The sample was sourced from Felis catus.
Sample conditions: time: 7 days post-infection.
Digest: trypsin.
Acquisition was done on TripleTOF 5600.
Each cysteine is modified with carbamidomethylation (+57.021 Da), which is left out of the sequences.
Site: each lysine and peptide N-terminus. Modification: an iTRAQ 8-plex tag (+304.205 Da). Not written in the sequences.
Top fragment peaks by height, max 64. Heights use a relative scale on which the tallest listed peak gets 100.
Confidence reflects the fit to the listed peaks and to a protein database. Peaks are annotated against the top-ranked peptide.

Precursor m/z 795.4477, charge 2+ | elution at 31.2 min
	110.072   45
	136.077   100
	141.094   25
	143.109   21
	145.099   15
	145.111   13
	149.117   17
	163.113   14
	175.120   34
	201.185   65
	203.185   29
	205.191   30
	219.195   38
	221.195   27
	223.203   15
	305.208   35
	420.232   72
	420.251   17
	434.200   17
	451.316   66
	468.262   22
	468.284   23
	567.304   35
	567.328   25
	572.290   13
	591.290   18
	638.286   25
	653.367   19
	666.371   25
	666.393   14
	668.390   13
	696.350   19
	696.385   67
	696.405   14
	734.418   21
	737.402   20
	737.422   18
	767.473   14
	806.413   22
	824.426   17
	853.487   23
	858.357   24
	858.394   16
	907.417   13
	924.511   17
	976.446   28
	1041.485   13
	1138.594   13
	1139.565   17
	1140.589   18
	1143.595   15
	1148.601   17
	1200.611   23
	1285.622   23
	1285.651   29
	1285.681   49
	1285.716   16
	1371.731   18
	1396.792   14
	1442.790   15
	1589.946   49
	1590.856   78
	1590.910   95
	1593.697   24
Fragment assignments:
451.316 y1
653.367 y3
853.487 y5
924.511 y6
420.232 b1
567.304 b2
666.371 b3
737.402 b4
1139.565 b8
305.208 intact tag
Likeliest peptide: DFVASLSDK, probability 90%
Mods: only the fixed ones; Theoretical neutral mass: 1588.8922 Da; Error: -7.1 ppm; Explained intensity: 18%; Cleavages seen: 6 of 8; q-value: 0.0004; From protein: Collagen type XXVIII alpha 1 chain (COL28A1, A0ABI7WG28); Species: Felis catus; Stretches of unproven order: S5-L6, S7-D8